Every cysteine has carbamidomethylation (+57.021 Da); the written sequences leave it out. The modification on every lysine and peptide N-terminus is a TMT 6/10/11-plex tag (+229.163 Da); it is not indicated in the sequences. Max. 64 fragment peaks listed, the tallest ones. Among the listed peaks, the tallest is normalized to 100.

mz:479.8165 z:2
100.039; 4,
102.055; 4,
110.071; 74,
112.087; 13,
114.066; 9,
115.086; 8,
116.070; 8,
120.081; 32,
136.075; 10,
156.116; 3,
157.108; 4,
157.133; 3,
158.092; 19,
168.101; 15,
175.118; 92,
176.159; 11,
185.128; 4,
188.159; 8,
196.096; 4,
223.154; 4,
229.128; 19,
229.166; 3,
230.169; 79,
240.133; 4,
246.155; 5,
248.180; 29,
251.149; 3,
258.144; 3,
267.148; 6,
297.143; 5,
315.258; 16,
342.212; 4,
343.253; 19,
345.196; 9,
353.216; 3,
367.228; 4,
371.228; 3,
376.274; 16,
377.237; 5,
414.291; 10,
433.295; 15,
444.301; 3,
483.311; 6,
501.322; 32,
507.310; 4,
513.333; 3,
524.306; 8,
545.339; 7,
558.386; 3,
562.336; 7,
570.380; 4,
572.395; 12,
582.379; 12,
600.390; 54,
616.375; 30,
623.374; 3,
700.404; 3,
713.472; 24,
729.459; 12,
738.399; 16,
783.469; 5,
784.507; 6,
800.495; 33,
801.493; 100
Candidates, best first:
#1 IASVIAR	very high, 98%
PTMs: only the fixed ones | Monoisotopic mass: 957.6174 Da | Error: +1.1 ppm | Matched intensity: 48% | Residues the ladder does not order: none
Fragment ions: {"175.118": "y1", "230.169": "intact tag", "600.390": "b4", "501.322": "b3", "616.375": "y6", "713.472": "b5", "343.253": "b1", "229.128": "y2-NH3", "158.092": "y1-NH3", "315.258": "a1", "112.087": "immonium R-NH3", "582.379": "b4-H2O", "572.395": "a4", "414.291": "b2", "545.339": "y5", "483.311": "b3-H2O", "784.507": "b6", "246.155": "y2", "342.212": "y3-NH3", "240.133": "int ASV-H2O", "157.108": "y1-H2O", "258.144": "int ASV", "371.228": "int ASVI"}

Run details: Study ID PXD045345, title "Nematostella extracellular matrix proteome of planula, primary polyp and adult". The sample is from Nematostella vectensis. Sample conditions: material: decellularized mesoglea (extracellular matrix). The protein sample was treated with trypsin for digestion. Data were collected on Q Exactive.